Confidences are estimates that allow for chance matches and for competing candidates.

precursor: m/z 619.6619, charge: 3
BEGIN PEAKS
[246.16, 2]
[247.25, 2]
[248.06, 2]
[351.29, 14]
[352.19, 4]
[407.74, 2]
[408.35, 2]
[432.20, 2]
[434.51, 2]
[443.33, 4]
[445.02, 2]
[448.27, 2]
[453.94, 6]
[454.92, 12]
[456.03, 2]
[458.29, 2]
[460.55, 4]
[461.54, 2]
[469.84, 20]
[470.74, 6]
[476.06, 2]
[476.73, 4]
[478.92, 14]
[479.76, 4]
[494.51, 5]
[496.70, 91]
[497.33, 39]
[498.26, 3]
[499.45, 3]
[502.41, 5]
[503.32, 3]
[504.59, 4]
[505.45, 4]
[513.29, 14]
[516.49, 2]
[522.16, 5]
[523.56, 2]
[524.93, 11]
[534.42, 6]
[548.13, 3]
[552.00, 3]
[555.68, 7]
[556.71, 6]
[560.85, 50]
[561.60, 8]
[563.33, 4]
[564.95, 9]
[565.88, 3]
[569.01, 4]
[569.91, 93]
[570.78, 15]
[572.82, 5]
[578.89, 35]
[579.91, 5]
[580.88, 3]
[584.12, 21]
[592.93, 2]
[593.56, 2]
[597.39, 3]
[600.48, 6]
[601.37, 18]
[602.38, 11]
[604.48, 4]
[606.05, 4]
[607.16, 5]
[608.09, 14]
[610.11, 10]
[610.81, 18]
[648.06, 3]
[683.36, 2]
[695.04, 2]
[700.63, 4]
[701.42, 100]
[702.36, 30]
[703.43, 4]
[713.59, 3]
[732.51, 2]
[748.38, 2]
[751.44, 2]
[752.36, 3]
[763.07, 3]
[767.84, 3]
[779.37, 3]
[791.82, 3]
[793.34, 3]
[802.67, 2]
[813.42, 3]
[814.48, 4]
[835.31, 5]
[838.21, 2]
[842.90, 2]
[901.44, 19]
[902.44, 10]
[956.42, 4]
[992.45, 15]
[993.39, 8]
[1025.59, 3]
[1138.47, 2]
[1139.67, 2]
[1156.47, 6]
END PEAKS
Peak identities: {"248.06": "y2", "432.20": "y4", "604.48": "y6", "701.42": "y7", "351.29": "y7++", "814.48": "y8", "901.44": "y9", "956.42": "b10", "478.92": "b10++", "1156.47": "b12", "578.89": "b12++", "469.84": "b10-H2O++", "513.29": "b11-H2O++", "569.91": "b12-H2O++", "702.36": "y7 M+1", "902.44": "y9 M+1"}
Leading candidate: TVHTGSSNTASIPTAAITK
Confidence: 99%
Mods: none
Monoisotopic mass: 1855.9640 Da
Mass error: -0.0 ppm
Explained intensity: 39%
Cleavages seen: 6 of 18
Neutral mass: 1855.964 Da

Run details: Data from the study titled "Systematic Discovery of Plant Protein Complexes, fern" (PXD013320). The sample was obtained from Ceratopteris richardii. Recorded for this sample: run type: fraction series; material: frond extract; extract: native extract, size exclusion chromatography. Protease: trypsin. Instrument used: Orbitrap Fusion. Fragments were measured at unit resolution, so match them within 0.5 m/z.